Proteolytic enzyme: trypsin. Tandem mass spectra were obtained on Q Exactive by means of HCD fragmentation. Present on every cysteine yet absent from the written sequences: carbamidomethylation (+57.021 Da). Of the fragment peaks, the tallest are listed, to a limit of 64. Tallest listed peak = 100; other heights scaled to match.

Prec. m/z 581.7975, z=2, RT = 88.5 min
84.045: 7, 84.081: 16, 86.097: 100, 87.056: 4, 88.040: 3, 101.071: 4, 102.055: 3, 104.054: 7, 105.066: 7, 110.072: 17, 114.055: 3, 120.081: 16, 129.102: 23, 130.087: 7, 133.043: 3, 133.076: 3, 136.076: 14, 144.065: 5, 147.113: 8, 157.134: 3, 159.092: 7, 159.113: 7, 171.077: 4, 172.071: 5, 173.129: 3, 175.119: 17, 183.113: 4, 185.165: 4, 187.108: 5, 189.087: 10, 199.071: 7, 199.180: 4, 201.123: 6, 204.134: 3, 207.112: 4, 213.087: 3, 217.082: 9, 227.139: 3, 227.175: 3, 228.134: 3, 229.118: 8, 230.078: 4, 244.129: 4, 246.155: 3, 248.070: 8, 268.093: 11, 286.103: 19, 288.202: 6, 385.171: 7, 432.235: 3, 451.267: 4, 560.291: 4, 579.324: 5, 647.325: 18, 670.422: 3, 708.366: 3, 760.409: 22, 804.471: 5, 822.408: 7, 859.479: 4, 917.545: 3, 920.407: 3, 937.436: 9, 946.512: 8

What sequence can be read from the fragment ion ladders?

The precursor ion (m/z 581.7975, charge 2+) has a neutral mass of 1161.580 Da.

Stepping through the y ions from the C-terminus, beginning from water plus a proton (19.018):
y1 175.119: +156.101 = R
y2 246.155: +71.036 = A
y3 432.235: +186.080 = W
y4 560.291: +128.056 = Q
y5 647.325: +87.034 = S
y6 760.409: +113.084 = L/I
y7 859.479: +99.070 = V
y8 946.512: +87.033 = S
Spacing between the final y ion and MH+: 216.08 = a gap (could be D + T, or E + S, in either order)

Combined: [216.08 Da]SVLSQWAR. These steps give only the mass of each gap. Each L may be isoleucine.

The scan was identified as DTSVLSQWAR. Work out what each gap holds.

The gap of 216.08 is DT, calculated 216.075.
The whole peptide comes to 1161.578 Da, against 1161.580 measured.

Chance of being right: 0.99
Peak annotations: 86.097 Imm-L/I, 760.409 y6+, 286.103 b3-H2O+, 647.325 y5+, 175.119 y1+, 189.087 a2+, 217.082 b2+, 946.512 y8+, 159.113 SV-CO internal, 159.092 Imm-W, 385.171 b4-H2O+, 199.071 b2-H2O+, 84.045 Imm-Q-NH3, 201.123 LS internal, 187.108 SV internal, 859.479 y7+, 101.071 Imm-Q, 183.113 LS-H2O internal, 560.291 y4+, 88.040 a1+, 246.155 y2+, 432.235 y3+, 173.129 LS-CO internal